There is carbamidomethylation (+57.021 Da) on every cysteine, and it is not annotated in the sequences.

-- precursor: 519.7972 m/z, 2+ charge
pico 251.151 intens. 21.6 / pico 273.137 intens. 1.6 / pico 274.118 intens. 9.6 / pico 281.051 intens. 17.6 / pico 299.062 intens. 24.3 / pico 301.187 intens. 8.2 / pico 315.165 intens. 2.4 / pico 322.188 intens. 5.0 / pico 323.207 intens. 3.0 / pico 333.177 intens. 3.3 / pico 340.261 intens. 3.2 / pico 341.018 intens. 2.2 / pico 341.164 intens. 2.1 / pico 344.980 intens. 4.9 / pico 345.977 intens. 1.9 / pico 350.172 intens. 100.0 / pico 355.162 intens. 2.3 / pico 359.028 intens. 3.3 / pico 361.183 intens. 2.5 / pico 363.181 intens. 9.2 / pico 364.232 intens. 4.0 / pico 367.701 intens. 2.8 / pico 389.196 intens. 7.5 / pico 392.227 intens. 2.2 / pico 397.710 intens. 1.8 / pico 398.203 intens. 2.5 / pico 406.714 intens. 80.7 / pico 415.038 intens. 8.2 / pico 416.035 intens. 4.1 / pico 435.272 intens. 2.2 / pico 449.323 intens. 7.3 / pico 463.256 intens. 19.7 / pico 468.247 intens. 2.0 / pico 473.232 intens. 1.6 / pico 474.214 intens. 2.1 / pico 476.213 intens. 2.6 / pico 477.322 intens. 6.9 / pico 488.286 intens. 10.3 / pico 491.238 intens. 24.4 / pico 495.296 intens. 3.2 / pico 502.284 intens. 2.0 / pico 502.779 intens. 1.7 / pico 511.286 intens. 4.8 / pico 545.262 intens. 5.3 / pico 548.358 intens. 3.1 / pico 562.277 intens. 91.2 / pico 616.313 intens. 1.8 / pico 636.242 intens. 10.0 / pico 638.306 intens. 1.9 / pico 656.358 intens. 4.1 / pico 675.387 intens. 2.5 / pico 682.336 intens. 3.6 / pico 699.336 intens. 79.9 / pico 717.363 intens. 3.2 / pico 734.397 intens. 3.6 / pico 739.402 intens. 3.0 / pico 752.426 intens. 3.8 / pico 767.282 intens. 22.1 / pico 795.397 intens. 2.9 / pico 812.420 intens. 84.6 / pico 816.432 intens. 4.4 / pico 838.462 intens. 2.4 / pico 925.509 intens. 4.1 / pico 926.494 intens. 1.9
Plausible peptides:
1) LILHAQGMR - 0.99
PTMs: none; Monoisotopic mass: 1037.5804 Da; Bond coverage: 6 of 8; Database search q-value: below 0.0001; Protein's organism: Myxococcus xanthus; Measured neutral mass: 1037.580 Da; Order not fixed by the main ion series: G7-R9
Fragment ions: {"350.172": "y6²⁺", "562.277": "y5", "812.420": "y7", "406.714": "y7²⁺", "699.336": "y6", "491.238": "y4", "251.151": "int. LH", "463.256": "y8²⁺", "363.181": "y3", "449.323": "a4", "477.322": "b4", "322.188": "int. LHA", "511.286": "precursor-NH3²⁺", "925.509": "y8", "364.232": "int. ILH", "340.261": "b3", "548.358": "b5", "795.397": "y7-NH3", "398.203": "y7-NH3²⁺", "435.272": "int. ILHA", "474.214": "y4-NH3", "473.232": "y4-H2O"}

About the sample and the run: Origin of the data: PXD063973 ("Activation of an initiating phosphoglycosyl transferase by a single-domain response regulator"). Sampled organism(s): Myxococcus xanthus DK 1622. Conditions of this sample: strain: DK1622 background; material: cells. Digested with trypsin. Spectra were acquired by HCD fragmentation; the instrument was Orbitrap Exploris 480.